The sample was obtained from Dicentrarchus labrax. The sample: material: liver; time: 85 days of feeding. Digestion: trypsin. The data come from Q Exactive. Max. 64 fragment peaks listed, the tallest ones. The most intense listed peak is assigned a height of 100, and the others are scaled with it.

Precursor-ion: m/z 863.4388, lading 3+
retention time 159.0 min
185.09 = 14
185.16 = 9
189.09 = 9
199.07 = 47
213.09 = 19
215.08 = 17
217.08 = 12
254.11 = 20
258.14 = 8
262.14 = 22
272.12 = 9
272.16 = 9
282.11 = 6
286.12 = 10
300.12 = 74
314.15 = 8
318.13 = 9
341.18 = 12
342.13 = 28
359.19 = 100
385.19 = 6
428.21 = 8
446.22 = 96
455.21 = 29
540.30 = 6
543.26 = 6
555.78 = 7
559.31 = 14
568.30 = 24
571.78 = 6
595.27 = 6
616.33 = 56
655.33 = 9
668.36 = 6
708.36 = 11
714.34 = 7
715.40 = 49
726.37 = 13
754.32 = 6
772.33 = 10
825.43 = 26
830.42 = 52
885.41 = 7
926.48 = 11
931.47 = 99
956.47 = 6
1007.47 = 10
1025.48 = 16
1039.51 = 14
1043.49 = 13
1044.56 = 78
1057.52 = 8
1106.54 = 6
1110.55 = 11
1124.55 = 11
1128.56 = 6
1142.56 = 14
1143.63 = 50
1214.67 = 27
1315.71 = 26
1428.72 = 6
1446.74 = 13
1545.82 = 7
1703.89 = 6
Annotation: 262.14 y2, 359.19 y3, 446.22 y4, 559.31 y5, 616.33 y6, 715.40 y7, 830.42 y8, 931.47 y9, 1044.56 y10, 1143.63 y11, 1214.67 y12, 1315.71 y13, 1446.74 y14, 1545.82 y15, 1703.89 y17, 217.08 b2, 318.13 b3, 772.33 b7, 885.41 b8, 1043.49 b10, 1142.56 b11, 341.18 y3-H2O, 428.21 y4-H2O, 199.07 b2-H2O, 300.12 b3-H2O, 754.32 b7-H2O, 1025.48 b10-H2O, 1124.55 b11-H2O, 189.09 a2, 185.09 int(SP), 213.09 int(PD), 258.14 int(SAV), 272.12 int(DVG), 272.16 int(LSA), 342.13 int(PDE), 455.21 int(PDEL), 568.30 int(PDELL), 655.33 int(PDELLS)
Proposed peptide: DTTPDELLSAVMTAVLTDVGLSPDK (99%)
Modified residues: none
Formula: C111H186N26O42S
Theoretical neutral mass: 2587.2939 Da
Precursor mass error: +0.3 ppm
Explained intensity: 82%
Backbone bonds with an ion: 18 of 24
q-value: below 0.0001
Residues whose order the peaks leave open: D1-T2, P4-L7, S9-A10, D24-K25